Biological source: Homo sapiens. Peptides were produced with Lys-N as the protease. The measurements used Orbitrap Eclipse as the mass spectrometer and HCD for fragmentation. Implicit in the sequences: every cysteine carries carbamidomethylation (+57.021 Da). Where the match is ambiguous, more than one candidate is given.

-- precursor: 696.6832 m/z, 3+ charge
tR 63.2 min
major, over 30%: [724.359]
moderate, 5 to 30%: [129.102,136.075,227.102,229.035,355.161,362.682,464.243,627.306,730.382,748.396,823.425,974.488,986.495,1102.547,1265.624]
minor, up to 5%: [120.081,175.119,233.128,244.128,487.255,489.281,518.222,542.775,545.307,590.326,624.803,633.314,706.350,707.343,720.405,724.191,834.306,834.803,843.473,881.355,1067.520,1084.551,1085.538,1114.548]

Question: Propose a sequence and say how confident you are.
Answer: KFNVTGTPEQYVPYSTTR (confident)

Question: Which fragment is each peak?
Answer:
- F immonium, 120.081
- Y immonium, 136.075
- y1, 175.119
- internal PE, 227.102
- internal PEQ, 355.161
- y6²⁺, 362.682
- y4, 464.243
- b4, 489.281
- internal PEQY, 518.222
- b10-H2O²⁺, 542.775
- b5, 590.326
- b11-NH3²⁺, 624.803
- y5, 627.306
- b11²⁺, 633.314
- y6-H2O, 706.350
- y6-NH3, 707.343
- a7, 720.405
- y6, 724.359
- b7-H2O, 730.382
- b7, 748.396
- y7, 823.425
- b9, 974.488
- y8, 986.495
- b10-H2O, 1084.551
- b10, 1102.547
- y9, 1114.548
- b11, 1265.624

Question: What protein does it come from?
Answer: NADH dehydrogenase [ubiquinone] 1 alpha subcomplex subunit 12 (NDUFA12, Q9UI09), residues 114 to 131.

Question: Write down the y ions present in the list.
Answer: y1, y4, y5, y6, y7, y8 and y9.